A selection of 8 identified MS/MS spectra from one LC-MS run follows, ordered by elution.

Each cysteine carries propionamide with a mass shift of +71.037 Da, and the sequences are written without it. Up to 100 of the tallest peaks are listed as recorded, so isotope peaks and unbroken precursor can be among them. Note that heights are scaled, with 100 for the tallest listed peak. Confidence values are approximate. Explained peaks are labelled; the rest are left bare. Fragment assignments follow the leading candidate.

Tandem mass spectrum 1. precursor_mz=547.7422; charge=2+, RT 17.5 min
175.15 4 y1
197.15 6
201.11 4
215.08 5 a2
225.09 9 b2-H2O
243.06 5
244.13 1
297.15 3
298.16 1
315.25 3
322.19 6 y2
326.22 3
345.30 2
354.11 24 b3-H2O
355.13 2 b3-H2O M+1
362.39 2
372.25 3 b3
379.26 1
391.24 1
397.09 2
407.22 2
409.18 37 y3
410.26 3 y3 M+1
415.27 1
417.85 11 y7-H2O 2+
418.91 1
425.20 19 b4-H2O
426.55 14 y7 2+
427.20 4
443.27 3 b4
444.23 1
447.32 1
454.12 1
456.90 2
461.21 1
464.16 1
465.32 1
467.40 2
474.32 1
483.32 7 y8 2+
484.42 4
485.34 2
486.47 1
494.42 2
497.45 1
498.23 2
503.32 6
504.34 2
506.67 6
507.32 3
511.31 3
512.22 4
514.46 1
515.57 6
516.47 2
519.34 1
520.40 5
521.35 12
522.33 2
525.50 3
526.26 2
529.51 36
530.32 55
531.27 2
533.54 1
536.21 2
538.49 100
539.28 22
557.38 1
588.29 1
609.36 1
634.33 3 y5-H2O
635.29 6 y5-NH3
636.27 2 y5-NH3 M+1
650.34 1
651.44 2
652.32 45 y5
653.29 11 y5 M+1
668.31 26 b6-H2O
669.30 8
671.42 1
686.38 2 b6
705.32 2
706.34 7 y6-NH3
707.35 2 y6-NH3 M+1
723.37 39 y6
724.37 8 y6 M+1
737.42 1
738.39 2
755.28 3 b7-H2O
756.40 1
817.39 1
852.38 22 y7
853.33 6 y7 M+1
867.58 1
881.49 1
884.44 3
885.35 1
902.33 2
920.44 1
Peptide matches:
1. ELEANESM(ox)R 0.99

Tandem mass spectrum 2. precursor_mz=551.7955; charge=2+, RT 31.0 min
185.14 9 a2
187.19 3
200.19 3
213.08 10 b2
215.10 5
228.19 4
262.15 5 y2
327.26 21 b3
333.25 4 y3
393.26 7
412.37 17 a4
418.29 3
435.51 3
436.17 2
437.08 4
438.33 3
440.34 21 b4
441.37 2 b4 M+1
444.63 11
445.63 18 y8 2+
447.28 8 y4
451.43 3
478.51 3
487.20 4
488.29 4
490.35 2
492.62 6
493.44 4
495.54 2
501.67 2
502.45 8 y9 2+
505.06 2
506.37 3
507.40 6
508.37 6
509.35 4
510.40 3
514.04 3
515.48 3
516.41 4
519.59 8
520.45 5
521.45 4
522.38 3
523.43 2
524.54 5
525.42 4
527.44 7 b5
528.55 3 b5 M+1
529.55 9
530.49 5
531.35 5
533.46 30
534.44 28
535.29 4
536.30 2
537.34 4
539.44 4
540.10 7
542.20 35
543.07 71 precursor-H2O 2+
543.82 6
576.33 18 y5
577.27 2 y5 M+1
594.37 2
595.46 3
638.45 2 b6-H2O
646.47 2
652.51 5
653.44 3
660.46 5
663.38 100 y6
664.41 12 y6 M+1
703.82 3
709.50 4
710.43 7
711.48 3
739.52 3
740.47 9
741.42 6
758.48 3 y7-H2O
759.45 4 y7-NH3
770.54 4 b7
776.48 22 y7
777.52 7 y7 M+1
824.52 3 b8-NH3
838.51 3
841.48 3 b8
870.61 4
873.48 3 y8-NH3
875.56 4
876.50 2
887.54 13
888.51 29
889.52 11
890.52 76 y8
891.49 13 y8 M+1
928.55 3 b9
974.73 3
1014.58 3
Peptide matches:
1. VLNISENASR 0.99

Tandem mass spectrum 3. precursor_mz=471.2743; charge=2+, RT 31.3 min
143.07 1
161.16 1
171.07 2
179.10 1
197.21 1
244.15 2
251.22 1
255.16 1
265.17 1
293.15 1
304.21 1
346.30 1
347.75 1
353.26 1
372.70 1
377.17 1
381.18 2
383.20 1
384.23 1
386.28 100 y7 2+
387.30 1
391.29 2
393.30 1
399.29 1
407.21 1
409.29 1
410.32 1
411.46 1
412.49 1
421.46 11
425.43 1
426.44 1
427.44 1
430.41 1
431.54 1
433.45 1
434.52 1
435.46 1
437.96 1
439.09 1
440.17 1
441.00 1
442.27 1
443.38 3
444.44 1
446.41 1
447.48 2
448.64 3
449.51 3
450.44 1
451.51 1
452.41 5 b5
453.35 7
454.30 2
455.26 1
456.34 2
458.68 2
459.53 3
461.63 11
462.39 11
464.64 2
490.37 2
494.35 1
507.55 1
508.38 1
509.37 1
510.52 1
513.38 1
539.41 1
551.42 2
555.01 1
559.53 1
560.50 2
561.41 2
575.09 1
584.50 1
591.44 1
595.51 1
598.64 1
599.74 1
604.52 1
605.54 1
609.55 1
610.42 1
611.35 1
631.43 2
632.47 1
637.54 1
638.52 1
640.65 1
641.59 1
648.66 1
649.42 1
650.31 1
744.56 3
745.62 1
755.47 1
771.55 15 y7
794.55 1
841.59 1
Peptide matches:
1. AVPLAVSER 0.99

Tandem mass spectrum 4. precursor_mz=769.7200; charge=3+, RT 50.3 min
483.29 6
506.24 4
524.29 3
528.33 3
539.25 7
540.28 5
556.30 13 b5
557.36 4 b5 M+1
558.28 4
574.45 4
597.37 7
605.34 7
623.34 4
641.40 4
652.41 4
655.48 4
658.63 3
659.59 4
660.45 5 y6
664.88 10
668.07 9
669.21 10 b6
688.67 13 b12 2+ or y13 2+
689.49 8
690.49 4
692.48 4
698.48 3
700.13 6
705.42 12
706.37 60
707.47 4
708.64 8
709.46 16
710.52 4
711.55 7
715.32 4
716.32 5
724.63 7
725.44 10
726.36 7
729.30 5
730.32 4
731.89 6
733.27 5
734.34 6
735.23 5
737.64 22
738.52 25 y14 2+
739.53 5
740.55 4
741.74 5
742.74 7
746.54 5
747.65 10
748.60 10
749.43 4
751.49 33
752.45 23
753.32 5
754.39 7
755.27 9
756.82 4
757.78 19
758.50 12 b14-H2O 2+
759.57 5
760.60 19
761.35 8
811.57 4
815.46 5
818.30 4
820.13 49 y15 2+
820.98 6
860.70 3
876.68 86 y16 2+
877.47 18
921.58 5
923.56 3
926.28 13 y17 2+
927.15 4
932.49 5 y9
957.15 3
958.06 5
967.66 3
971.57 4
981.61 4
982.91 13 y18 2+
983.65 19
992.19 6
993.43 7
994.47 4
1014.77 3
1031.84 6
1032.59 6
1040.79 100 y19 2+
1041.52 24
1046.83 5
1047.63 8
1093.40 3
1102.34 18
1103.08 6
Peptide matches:
1. NLDNVIYVNDSKGTNPDSTIK 0.90

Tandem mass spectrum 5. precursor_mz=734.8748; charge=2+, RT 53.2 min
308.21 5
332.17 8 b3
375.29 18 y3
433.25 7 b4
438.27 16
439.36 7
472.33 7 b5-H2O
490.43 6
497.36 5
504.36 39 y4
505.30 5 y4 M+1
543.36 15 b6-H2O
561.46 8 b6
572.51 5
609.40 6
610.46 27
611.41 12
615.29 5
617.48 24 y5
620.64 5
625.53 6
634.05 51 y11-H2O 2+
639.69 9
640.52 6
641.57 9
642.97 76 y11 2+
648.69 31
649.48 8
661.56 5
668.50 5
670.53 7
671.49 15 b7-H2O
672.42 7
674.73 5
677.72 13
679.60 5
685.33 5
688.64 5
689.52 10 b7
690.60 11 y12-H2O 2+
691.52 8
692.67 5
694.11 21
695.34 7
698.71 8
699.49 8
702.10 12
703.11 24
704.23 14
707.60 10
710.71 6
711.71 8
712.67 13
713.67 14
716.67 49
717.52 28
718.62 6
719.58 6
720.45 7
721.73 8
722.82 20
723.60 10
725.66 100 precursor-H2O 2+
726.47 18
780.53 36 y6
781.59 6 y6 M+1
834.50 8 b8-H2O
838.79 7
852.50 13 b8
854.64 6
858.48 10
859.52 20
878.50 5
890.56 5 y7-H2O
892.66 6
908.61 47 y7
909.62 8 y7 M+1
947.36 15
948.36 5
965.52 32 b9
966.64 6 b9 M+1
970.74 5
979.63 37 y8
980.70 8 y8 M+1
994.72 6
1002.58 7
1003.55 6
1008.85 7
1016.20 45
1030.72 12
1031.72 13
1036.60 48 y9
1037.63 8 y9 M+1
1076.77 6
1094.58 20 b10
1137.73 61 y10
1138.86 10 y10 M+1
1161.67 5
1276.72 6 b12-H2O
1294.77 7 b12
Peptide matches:
1. ALM(ox)TGAQYIESLR 0.99

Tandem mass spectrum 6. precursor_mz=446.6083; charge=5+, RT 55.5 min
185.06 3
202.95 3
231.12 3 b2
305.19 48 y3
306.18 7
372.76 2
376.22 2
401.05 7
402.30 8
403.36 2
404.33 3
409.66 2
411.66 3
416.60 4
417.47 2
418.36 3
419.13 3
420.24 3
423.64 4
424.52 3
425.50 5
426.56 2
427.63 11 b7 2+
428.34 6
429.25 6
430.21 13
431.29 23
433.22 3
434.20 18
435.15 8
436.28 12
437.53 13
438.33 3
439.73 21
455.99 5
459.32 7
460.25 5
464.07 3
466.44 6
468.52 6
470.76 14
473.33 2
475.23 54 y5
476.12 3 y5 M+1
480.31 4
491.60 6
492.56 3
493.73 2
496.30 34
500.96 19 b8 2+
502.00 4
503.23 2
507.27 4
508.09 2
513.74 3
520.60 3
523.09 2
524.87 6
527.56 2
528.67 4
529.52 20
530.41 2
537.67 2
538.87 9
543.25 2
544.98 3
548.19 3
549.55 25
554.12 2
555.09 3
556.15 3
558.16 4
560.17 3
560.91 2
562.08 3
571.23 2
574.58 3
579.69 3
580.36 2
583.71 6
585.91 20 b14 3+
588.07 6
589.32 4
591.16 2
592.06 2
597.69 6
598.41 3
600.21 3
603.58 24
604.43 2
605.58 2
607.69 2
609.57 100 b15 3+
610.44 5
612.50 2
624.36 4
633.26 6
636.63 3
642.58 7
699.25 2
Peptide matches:
1. DDEVEKHM(ox)DIIHEM(ox)AVTGK 0.85
2. other 0.15

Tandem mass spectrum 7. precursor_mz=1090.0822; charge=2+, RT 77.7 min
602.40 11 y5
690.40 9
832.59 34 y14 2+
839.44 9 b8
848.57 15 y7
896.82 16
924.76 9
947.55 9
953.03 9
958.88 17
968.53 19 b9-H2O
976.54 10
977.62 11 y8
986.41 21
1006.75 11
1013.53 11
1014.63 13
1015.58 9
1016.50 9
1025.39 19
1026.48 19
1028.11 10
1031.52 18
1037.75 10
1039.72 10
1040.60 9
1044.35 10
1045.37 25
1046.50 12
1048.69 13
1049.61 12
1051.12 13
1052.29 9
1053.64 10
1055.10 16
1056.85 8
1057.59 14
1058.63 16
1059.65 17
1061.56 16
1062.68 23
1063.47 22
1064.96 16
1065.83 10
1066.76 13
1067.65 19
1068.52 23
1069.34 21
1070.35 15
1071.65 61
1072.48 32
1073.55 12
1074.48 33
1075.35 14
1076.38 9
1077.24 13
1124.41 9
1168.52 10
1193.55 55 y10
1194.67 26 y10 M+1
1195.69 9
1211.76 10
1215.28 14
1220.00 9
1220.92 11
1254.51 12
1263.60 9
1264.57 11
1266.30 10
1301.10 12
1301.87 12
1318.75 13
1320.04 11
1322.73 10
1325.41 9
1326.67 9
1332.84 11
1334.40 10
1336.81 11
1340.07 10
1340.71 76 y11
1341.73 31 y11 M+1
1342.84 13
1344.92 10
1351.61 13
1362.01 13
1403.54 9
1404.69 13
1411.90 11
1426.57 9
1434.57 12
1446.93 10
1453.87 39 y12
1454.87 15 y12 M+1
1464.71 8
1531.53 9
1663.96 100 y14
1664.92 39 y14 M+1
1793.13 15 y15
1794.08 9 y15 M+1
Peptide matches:
1. LSSVEPILFTDEFVNEVLK 0.90

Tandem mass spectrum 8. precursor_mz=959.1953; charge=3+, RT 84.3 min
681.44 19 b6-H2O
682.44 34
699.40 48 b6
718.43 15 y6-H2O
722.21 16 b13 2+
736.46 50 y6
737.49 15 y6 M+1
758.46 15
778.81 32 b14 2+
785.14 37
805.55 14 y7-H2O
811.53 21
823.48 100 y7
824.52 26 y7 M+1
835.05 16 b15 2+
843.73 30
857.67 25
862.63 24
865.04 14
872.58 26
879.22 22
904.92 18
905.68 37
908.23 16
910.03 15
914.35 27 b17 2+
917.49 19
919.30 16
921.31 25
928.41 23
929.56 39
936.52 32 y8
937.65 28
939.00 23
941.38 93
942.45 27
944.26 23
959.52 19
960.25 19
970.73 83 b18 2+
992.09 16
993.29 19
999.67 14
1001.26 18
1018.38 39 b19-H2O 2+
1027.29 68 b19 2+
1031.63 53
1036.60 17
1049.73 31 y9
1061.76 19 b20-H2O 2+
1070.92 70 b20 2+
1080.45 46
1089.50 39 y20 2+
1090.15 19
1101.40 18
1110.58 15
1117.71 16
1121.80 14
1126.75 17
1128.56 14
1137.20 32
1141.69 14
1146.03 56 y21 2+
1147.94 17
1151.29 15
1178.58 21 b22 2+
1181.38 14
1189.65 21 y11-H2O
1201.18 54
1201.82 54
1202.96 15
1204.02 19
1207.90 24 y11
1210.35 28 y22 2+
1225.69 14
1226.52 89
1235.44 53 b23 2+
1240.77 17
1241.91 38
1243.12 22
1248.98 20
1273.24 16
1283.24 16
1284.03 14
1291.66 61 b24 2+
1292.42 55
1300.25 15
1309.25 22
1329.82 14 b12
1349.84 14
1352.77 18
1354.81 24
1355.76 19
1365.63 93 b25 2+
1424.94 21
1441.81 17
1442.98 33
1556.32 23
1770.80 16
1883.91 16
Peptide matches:
1. ENNVEIPYEIAGLLLSAILSDTLLFK 0.90

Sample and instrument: The sample was taken from Clostridioides difficile 630. Experimental condition: strain: 630Δerm; material: cells; extract: cytosolic protein fraction; medium: brain heart infusion (BHI) complex medium; time: late exponential phase; internal standard: 15N-labelled cells grown on 15N-CDCM. The enzyme used for digestion was trypsin. Mass spectrometer: LTQ Orbitrap Velos. Fragmentation method: CID. Fragment masses are of low resolution, good to about 0.5 m/z.